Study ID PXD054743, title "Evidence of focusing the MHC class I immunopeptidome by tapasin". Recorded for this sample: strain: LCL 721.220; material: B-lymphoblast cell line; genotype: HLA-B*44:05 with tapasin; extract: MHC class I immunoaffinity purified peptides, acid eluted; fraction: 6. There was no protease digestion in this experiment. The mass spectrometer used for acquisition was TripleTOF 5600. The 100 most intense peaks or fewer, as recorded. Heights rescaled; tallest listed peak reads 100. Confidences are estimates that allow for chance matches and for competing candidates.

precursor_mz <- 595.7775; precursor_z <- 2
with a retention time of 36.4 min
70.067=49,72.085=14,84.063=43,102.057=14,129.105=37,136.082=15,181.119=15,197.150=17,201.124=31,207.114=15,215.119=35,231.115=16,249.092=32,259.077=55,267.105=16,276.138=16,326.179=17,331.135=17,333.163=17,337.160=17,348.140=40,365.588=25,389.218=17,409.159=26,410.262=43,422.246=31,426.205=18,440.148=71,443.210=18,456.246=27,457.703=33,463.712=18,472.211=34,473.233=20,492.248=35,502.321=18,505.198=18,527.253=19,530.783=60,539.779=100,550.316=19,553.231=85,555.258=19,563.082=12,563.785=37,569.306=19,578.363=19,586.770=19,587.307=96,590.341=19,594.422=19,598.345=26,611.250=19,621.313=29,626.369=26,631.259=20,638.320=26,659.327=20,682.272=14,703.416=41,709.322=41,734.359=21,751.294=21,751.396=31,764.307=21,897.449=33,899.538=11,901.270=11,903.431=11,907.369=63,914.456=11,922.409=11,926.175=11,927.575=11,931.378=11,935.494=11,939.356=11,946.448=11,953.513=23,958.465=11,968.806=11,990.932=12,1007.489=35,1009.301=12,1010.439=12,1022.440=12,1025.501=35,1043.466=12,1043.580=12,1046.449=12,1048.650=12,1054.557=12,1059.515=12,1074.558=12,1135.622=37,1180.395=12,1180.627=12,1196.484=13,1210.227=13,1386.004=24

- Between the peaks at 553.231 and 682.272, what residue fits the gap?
  The peaks are 129.041 apart, matching glutamate (E) with residue mass 129.043.

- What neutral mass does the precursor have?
  First m/z − 1.00728, then × 2: 1189.540 Da.

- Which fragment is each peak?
  y_5 (638.320); y_6 (751.396); y_7 (914.456); b_3 (440.148); b_4 (553.231); b_5 (682.272); y_4-NH3 (492.248); y_8-H2O (1025.501); b_2-H2O (259.077); b_6-H2O (751.294); a_2 (249.092); precursor-H2O^2+ (586.770); internal-ESKQ (473.233)

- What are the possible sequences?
  #1 M[Oxidation]EYLESKQF | confident

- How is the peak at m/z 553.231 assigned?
  Ion b_4 is the peak at m/z 553.231: the first 4 residues (MEYL), charge 1+.

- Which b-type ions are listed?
  b3, b4 and b5.